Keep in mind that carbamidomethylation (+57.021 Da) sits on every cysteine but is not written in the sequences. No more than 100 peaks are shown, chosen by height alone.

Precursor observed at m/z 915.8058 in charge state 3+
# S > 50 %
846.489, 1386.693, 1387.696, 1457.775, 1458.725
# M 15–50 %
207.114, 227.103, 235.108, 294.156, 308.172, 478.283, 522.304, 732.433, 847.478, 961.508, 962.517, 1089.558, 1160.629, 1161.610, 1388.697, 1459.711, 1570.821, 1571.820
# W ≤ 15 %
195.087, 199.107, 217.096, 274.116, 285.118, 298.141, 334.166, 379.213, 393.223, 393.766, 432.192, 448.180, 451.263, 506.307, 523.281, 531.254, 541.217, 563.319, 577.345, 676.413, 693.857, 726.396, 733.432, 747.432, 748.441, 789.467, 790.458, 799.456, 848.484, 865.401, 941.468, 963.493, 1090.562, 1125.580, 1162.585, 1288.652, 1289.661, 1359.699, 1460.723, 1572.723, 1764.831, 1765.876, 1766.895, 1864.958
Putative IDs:
#1 FSGGTYGLVVGHIAPEAQDGGPIAYLR | fairly confident, 90%
Modifications: none
Precursor error: +1.2 ppm
Matched intensity: 61%
Cleavages seen: 12 of 26
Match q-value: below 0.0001
Source protein: Dihydroxy-acid dehydratase (ilvD, Q04I44)
Residues: 473-499
Neutral mass: 2744.396 Da
Order not fixed by the main ion series: F1-S2, G3-H12, E16-A17, P22-I23, Y25-R27
Ion assignments: 195.087 internal GH | 199.107 internal PE-CO | 207.114 a2 | 217.096 b2-H2O | 227.103 internal PE | 235.108 b2 | 274.116 b3-H2O | 294.156 internal VGH | 298.141 internal APE | 308.172 internal GHI | 393.223 internal VVGH | 432.192 b5-H2O | 451.263 y3 | 522.304 y4 | 693.857 y13^2 | 732.433 y6 | 733.432 y6 isotope | 789.467 y7 | 846.489 y8 | 941.468 b19-H2O^2 | 961.508 y9 | 962.517 y9 isotope | 963.493 b10-H2O | 1089.558 y10 | 1090.562 y10 isotope | 1288.652 b13 | 1289.661 y12 | 1359.699 b14 | 1386.693 y13 | 1387.696 y13 isotope | 1388.697 y13 2nd isotope | 1570.821 y15 | 1571.820 y15 isotope

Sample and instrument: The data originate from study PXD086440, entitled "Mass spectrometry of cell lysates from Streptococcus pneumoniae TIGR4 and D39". Species in the dataset: Streptococcus pneumoniae TIGR4 and Streptococcus pneumoniae D39. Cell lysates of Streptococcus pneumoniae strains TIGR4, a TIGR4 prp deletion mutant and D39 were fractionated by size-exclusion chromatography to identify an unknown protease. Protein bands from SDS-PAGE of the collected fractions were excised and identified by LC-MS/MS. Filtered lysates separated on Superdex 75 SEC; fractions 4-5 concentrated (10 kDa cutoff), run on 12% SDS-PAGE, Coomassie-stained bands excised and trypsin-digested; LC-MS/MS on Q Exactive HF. The proteins underwent trypsin digestion. MS/MS acquired on Q Exactive HF.